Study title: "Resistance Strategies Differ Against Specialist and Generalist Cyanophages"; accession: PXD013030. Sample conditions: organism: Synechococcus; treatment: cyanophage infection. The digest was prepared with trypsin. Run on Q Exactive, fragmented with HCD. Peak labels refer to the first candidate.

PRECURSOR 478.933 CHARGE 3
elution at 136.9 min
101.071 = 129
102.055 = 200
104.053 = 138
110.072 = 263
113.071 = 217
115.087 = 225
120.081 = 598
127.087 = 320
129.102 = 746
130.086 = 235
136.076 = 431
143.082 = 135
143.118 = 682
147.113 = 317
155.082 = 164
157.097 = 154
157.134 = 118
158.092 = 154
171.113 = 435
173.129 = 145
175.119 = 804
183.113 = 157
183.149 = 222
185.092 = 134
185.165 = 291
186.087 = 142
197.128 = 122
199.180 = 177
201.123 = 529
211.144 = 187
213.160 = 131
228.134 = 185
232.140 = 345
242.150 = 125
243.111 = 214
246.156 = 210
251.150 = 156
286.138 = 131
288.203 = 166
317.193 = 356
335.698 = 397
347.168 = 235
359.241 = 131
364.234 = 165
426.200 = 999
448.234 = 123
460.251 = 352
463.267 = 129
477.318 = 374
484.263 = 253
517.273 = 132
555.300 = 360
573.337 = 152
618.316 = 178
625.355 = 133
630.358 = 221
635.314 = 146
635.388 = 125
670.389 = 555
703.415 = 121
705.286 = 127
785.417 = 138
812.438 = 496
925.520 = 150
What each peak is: {"y1 +R": 175.12, "y2 +A": 246.16, "y4 +TH": 484.26, "y5 +A": 555.30, "y8 +GSL": 812.44, "y9 +I": 925.52, "y9++": 463.27, "b2 +GP": 155.08, "y1-NH3": 158.09, "a2": 127.09, "imm. H": 110.07}
Putative IDs:
#1 GPNAGLIGSLATHAR | 0.99
Modifications: none
Molecular formula: C61H103N21O19
Calculated mass: 1433.7739 Da
Intensity explained: 20%
Neutral mass: 1433.777 Da
Cleavage: one end was not made by the enzyme
Residues the ladder does not order: G1-P2, N3-L6, G8-L10, T12-H13